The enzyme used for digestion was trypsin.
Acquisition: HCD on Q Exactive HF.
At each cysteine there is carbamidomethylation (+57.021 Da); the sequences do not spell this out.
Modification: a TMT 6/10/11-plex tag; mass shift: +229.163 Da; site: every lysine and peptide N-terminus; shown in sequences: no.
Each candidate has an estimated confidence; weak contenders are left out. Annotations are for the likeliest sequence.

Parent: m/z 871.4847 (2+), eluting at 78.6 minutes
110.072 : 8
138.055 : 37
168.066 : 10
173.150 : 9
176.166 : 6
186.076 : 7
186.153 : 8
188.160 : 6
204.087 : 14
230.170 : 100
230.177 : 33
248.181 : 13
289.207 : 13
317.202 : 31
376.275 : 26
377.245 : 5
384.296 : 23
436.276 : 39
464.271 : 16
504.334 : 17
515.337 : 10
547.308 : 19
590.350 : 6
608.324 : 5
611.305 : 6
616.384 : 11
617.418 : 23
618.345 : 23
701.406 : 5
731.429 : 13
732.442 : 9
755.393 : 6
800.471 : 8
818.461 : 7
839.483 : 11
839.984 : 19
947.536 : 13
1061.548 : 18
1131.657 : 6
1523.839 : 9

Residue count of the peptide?
Its length is 11 residues.

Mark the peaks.
376.275 = y1, 504.334 = y2, 617.418 = y3, 732.442 = y4, 947.536 = y6, 1131.657 = y8, 317.202 = b1, 464.271 = b2, 611.305 = b3, 547.308 = b3-CH4SO, 618.345 = b4-CH4SO, 731.429 = b5-CH4SO, 818.461 = b6-CH4SO, 1061.548 = b8-CH4SO, 289.207 = a1, 436.276 = a2, 839.483 = p-CH4SO++, 230.170 = whole tag, 839.984 = p-CH4SO++ iso1

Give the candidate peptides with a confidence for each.
SFM[+15.9949]ALSQDIQK
Chance of being right: 99%

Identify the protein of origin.
Caprin-1 (CAPRIN1, Q14444), residues 115 to 125.

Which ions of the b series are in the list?
b1, b2 and b3.

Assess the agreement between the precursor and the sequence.
The calculated m/z equals 871.4816; accordingly, the error equals +3.6 ppm.

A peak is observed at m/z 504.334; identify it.
m/z 504.334 corresponds to y2, i.e. the last 2 residues (QK), charge 1+.